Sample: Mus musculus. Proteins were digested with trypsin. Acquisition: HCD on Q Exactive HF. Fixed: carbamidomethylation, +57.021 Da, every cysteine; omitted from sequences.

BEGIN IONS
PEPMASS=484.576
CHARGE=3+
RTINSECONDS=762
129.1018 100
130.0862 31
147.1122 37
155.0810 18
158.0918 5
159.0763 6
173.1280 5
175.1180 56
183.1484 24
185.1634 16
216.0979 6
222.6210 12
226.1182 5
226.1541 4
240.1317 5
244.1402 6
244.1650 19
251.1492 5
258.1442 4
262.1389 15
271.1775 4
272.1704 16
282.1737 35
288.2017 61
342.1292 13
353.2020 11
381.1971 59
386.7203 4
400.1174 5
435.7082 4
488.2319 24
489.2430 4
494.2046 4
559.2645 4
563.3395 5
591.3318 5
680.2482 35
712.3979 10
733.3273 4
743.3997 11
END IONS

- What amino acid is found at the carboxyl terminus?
  Lysine, K.

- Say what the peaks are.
  147.1122 y1 +K; 262.1389 y2 +D; 488.2319 y4 +PE; 559.2645 y5 +A; 733.3273 y7 +SS; 244.1402 b2 +RS; 381.1971 b3 +H; 591.3318 b5 +PI; 129.1018 y1-H2O; 130.0862 y1-NH3; 353.2020 a3; 563.3395 a5; 342.1292 PED internal

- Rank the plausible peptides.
  RSHPIQSSAPEDK, probability 0.99

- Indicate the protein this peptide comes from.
  Cell cycle checkpoint control protein RAD9B (Rad9b, Q6WBX7), residues 291 to 303.

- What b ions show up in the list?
  b2, b3 and b5.